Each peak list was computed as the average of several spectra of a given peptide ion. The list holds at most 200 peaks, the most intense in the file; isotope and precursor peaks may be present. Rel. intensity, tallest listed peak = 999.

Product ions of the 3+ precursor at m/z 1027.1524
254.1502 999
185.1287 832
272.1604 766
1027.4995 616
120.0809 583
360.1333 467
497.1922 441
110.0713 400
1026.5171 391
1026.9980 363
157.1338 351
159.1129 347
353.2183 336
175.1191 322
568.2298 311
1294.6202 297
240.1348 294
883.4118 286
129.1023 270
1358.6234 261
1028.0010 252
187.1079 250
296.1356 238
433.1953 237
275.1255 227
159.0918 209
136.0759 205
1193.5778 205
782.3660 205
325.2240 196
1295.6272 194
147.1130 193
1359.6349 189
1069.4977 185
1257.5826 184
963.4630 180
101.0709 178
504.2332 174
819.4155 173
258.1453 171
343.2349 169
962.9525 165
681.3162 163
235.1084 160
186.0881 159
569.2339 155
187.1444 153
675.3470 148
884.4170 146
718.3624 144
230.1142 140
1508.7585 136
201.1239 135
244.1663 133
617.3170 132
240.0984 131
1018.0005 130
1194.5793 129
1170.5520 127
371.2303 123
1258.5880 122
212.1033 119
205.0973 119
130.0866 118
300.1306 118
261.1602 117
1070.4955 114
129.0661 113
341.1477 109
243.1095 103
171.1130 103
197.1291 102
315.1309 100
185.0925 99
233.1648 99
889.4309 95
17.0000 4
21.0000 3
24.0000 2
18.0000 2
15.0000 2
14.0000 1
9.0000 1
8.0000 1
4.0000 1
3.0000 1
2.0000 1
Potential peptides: {"LASVFSSTGTGGGQEQTITSTWTTLAHHGM(ox)": 0.90}
Modifications: oxidation on M30; Theoretical neutral mass: 3078.4353 Da; Explained intensity: 72%; Cleavages seen: 13 of 29; From protein: NAD(P)H dehydrogenase (quinone) (wrbA, P0A8G6); Position in protein: 107-136
Labelled peaks: 101.0709 (Q immonium), 110.0713 (H immonium), 120.0809 (F immonium), 157.1338 (a2), 159.0918 (W immonium), 159.1129 (SV-CO internal), 185.1287 (b2), 186.0881 (GQ internal), 187.1079 (SV internal), 212.1033 (QT-H2O internal), 230.1142 (QT internal), 235.1084 (FS internal), 240.1348 (ASV-H2O internal), 243.1095 (GGQ internal), 244.1663 (a3), 254.1502 (b3-H2O), 258.1453 (ASV internal), 272.1604 (b3), 275.1255 (HH internal), 296.1356 (y3-CH4SO), 300.1306 (GGGQ internal), 315.1309 (GQE internal), 343.2349 (a4), 353.2183 (b4-H2O), 360.1333 (y3), 371.2303 (b4), 433.1953 (y8-H2O++), 497.1922 (y4), 504.2332 (y5-CH4SO), 568.2298 (y5), 569.2339 (y5 isotope), 617.3170 (y6-CH4SO), 681.3162 (y6), 718.3624 (y7-CH4SO), 782.3660 (y7), 819.4155 (y8-CH4SO), 883.4118 (y8), 884.4170 (y8 isotope), 1069.4977 (y9), 1070.4955 (y9 isotope), 1170.5520 (y10), 1193.5778 (y11-CH4SO), 1194.5793 (y11-CH4SO isotope), 1257.5826 (y11), 1258.5880 (y11 isotope), 1294.6202 (y12-CH4SO), 1295.6272 (y12-CH4SO isotope), 1358.6234 (y12), 1359.6349 (y12 isotope), 1508.7585 (y14-CH4SO)

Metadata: Species: Escherichia coli. Dissociation method: HCD.